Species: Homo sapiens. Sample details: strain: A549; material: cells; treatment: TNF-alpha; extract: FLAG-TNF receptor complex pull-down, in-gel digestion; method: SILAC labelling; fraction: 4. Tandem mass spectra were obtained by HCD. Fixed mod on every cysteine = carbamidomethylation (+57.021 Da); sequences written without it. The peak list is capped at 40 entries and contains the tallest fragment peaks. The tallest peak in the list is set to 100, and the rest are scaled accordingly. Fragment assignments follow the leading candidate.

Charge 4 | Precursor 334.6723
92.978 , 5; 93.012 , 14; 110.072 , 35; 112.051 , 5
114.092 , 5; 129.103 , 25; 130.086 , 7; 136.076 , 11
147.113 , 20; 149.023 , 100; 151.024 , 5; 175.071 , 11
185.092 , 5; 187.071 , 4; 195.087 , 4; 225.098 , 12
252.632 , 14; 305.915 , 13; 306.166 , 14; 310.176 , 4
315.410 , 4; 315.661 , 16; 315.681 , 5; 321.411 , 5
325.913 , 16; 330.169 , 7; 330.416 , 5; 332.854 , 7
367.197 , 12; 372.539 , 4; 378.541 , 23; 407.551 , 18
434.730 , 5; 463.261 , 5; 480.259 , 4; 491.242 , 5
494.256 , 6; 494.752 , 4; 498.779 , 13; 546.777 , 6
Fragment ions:
  110.072 imm. H
  129.103 y1-H2O
  130.086 y1-NH3
  136.076 imm. Y
  147.113 y1
  175.071 a2
  252.632 y4++
  305.915 y10++++
  306.166 y10++++ isotope
  310.176 y2
  330.169 p-H2O++++
  330.416 p-NH3++++
  332.854 y8+++
  367.197 y3
  378.541 y9+++
  407.551 y10+++
  463.261 y7++
  498.779 y8++
Top candidate: DSHAKRHHGYK
P(correct): 0.99
Elemental formula: C57H86N22O16
Precursor mass error: +0.7 ppm
Explained intensity: 50%
Cleavages seen: 8 of 10
Observed mass: 1334.660 Da
Residues the ladder does not order: K5-H7